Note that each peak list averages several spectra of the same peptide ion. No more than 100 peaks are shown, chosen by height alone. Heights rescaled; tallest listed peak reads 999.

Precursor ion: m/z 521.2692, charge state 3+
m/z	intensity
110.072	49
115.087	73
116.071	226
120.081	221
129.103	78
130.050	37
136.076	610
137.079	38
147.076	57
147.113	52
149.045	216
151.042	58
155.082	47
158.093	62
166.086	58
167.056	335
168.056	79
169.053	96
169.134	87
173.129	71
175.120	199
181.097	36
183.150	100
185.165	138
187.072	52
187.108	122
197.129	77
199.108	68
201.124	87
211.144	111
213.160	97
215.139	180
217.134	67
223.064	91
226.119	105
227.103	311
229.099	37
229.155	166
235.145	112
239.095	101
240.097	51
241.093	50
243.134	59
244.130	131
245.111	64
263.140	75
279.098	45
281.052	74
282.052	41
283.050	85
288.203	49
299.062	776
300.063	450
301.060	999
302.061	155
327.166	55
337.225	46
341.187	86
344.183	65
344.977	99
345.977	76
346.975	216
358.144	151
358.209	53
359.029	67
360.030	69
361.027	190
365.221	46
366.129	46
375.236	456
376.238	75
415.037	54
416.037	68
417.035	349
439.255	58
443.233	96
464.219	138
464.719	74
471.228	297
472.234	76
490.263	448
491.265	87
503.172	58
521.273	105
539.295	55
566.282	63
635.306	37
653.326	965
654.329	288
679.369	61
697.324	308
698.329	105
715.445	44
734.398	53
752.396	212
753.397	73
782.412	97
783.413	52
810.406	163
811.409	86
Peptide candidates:
1. MPELPELVYDSLR, secure, 99%
PTMs: none | Calculated mass: 1560.7858 Da | Explained intensity: 38% | Backbone bonds with an ion: 10 of 12 | Protein's organism: Escherichia coli | Stretches of unproven order: M1-P2, P5-E6
Peak assignments: 175.120 = y1+; 288.203 = y2+; 375.236 = y3+; 490.263 = y4+; 653.326 = y5+; 327.166 = y5++; 752.396 = y6+; 229.099 = b2+; 358.144 = b3+; 471.228 = b4+; 697.324 = b6+; 810.406 = b7+; 158.093 = y1-NH3+; 358.209 = y3-NH3+; 443.233 = a4+; 782.412 = a7+; 521.273 = precursor+++; 366.129 = int(YDS); 439.255 = int(PELV); 566.282 = int(PELPE); 679.369 = int(PELPEL); 136.076 = Imm-Y; 137.079 = Imm-Y iso1; 376.238 = y3+ iso1; 472.234 = b4+ iso1; 491.265 = y4+ iso1; 654.329 = y5+ iso1; 698.329 = b6+ iso1; 753.397 = y6+ iso1; 783.413 = a7+ iso1; 811.409 = b7+ iso1

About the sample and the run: The sample is from Escherichia coli. Spectra were acquired by HCD fragmentation.